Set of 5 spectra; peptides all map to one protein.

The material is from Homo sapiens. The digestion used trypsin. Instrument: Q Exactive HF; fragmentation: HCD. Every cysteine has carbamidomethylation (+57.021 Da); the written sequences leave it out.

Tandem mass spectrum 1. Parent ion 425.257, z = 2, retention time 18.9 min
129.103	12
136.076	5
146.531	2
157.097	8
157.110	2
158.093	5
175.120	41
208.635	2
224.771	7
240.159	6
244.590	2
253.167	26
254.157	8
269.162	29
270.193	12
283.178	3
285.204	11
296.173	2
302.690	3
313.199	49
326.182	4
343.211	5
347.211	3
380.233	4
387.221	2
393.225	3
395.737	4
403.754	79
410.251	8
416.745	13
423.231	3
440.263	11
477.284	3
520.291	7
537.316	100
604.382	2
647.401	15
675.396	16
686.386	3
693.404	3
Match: (carb)-LRPPPAR
Confidence: probable
Labelled peaks:
a_1	129.103
b_1	157.097
y_1-H2O	157.110
y_1-NH3	158.093
y_1	175.120
b_4 2+	254.157
y_5 2+	269.162
a_2	285.204
b_2-NH3	296.173
b_2	313.199
y_3-NH3	326.182
y_3	343.211
y_6 2+	347.211
b_3-NH3	393.225
b_3	410.251
parent-NH3 2+	416.745
y_4-NH3	423.231
y_4	440.263
y_5-NH3	520.291
y_5	537.316
a_6	647.401
b_6	675.396

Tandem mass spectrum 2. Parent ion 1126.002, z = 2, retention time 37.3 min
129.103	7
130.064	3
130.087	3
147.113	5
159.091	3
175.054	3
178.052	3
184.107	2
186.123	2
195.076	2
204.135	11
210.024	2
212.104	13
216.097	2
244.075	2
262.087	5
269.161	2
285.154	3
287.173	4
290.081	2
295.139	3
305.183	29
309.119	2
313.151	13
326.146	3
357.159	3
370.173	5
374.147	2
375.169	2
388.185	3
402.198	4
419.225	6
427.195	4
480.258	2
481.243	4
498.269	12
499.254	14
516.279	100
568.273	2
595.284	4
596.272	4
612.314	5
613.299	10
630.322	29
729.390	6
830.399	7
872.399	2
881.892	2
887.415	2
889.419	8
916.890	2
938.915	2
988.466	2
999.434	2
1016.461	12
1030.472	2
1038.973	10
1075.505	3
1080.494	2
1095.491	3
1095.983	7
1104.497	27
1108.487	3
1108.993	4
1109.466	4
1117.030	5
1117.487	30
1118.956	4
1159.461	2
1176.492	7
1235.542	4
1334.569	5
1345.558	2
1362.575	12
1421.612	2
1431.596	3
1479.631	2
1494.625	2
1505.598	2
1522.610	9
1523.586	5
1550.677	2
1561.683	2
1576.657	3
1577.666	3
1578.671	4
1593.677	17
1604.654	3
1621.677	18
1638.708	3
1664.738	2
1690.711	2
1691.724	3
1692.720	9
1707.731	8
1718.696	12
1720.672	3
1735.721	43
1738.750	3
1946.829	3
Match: (carb)-MSLNGQRGECWCVNPNTGK
Confidence: probable
Labelled peaks:
y_1-H2O	129.103
y_1-NH3	130.087
y_1	147.113
W immonium	159.091
b_1	175.054
NP-CO internal	184.107
y_2-H2O	186.123
y_2	204.135
NP internal	212.104
NT internal	216.097
b_2-H2O	244.075
b_2	262.087
LNG internal	285.154
y_3-H2O	287.173
EC internal	290.081
PNT-H2O internal	295.139
y_3	305.183
PNT internal	313.151
NPN internal	326.146
b_3-H2O	357.159
PNTG internal	370.173
b_3	375.169
y_4-NH3	402.198
y_4	419.225
NPNT internal	427.195
y_5-H2O	498.269
y_5-NH3	499.254
y_5	516.279
y_6-H2O	612.314
y_6-NH3	613.299
y_6	630.322
y_7	729.390
b_7	830.399
y_8-NH3	872.399
y_15 2+	881.892
b_8	887.415
y_8	889.419
b_15 2+	916.890
y_16 2+	938.915
a_9	988.466
b_9-NH3	999.434
b_9	1016.461
y_18-NH3 2+	1030.472
y_18 2+	1038.973
y_9	1075.505
parent-NH3 2+	1117.487
b_10-NH3	1159.461
b_10	1176.492
y_10	1235.542
a_11	1334.569
b_11-NH3	1345.558
b_11	1362.575
y_12	1421.612
b_12-NH3	1505.598
b_12	1522.610
a_13	1593.677
b_13-NH3	1604.654
b_13	1621.677
a_14	1707.731
b_14-NH3	1718.696
b_14	1735.721
b_16	1946.829

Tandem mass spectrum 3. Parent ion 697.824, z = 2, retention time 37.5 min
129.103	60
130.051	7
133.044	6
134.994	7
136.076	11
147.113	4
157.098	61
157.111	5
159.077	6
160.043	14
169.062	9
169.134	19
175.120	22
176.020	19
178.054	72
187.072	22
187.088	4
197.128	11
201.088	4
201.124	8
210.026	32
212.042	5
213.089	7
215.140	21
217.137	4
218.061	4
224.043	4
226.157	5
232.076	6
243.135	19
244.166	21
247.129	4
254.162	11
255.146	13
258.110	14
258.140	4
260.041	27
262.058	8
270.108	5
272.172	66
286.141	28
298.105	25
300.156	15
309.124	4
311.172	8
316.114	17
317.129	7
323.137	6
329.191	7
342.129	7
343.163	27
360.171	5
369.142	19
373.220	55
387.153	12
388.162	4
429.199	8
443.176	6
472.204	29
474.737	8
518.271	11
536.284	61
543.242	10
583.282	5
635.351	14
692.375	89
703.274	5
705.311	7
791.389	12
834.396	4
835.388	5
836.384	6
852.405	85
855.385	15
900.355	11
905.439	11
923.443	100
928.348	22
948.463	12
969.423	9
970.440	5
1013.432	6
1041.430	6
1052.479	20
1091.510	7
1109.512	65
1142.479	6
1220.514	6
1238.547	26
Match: (carb)-LEGEACGVYTPR
Confidence: probable
Labelled peaks:
a_1	129.103
C(cam) immonium	133.044
Y immonium	136.076
b_1	157.098
EG-CO internal	159.077
EG-H2O internal	169.062
y_1	175.120
EG internal	187.072
EA internal	201.088
CG internal	218.061
AC internal	232.076
y_2-H2O	254.162
y_2-NH3	255.146
GEA internal	258.110
y_2	272.172
b_2	286.141
EGE-H2O internal	298.105
EGE internal	316.114
CGV internal	317.129
b_3	343.163
y_3	373.220
EGEA internal	387.153
b_4	472.204
y_4-H2O	518.271
y_4	536.284
b_5	543.242
y_5	635.351
y_6	692.375
b_6	703.274
y_7-H2O	834.396
y_7-NH3	835.388
y_7	852.405
y_8-H2O	905.439
y_8	923.443
y_9	1052.479
y_10	1109.512
b_11	1220.514
y_11	1238.547

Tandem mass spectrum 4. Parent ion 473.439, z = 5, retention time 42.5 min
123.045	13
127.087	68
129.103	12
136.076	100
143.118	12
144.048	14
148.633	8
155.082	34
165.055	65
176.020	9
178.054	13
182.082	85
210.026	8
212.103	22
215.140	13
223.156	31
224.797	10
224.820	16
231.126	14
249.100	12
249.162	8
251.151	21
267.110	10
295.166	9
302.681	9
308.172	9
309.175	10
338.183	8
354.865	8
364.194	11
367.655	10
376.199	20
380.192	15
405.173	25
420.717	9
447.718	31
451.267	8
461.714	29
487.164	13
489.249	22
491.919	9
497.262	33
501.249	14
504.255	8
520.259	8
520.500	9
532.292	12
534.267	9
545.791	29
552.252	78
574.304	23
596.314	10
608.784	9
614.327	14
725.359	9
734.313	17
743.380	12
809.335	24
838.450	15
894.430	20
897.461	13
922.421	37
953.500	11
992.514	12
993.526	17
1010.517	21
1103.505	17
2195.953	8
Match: GPLEHLYSLHIPNCDKHGLY
Confidence: confident
Labelled peaks:
a_2	127.087
Y immonium	136.076
b_2	155.082
y_1	182.082
y_2	295.166
HGL internal	308.172
y_5 2+	309.175
SLH internal	338.183
LEH internal	380.192
SLHI internal	451.267
PNCD internal	487.164
y_4	489.249
HLYS internal	501.249
b_5	534.267
y_9 2+	552.252
b_10 2+	574.304
y_10 2+	608.784
y_12-NH3 2+	725.359
b_8	897.461
b_9-H2O	992.514
b_9	1010.517
y_9	1103.505

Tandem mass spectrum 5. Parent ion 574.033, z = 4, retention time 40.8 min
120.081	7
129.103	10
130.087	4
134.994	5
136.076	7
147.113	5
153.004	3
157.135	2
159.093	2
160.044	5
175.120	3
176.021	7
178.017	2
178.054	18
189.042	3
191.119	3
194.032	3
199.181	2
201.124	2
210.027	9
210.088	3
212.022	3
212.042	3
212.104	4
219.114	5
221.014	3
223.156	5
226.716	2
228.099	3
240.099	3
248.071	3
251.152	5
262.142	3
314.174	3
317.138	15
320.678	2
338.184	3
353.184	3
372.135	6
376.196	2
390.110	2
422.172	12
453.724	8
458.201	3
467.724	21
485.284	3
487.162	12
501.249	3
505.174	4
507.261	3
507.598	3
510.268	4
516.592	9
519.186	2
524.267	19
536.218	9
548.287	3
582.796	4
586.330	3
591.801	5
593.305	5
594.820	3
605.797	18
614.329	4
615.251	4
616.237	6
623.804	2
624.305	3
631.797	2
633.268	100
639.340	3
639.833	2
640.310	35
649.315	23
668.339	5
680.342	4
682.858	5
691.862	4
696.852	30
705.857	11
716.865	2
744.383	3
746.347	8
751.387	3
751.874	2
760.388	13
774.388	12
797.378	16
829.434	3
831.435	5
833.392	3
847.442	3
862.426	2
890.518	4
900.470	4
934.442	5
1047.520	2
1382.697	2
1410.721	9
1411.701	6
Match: DERGPLEHLYSLHIPNCDK
Confidence: confident
Labelled peaks:
y_1-H2O	129.103
y_1-NH3	130.087
Y immonium	136.076
y_1	147.113
SL internal	201.124
PN internal	212.104
HL-CO internal	223.156
HL internal	251.152
y_2	262.142
y_5 2+	317.138
SLH internal	338.184
PNC internal	372.135
NCD internal	390.110
y_3	422.172
b_4	458.201
b_8 2+	467.724
PNCD internal	487.162
HLYS internal	501.249
b_13 3+	516.592
y_4-NH3	519.186
b_9 2+	524.267
y_4	536.218
b_10 2+	605.797
y_5-NH3	616.237
y_10 2+	623.804
y_10 2+ M+1	624.305
y_5	633.268
b_11-H2O 2+	640.310
b_11 2+	649.315
b_6	668.339
y_11 2+	680.342
b_12-H2O 2+	696.852
b_12 2+	705.857
y_6	746.347
b_13 2+	774.388
b_7	797.378
b_8	934.442
b_9	1047.520

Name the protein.
Insulin-like growth factor-binding protein 2 (IGFBP2, P18065).

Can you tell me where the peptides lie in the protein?
LEGEACGVYTPR (93-104), LRPPPAR (218-224), DERGPLEHLYSLHIPNCDK (245-263), GPLEHLYSLHIPNCDKHGLY (248-267), MSLNGQRGECWCVNPNTGK (274-292).

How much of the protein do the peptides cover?
That is 61 of 325 residues, so 19%.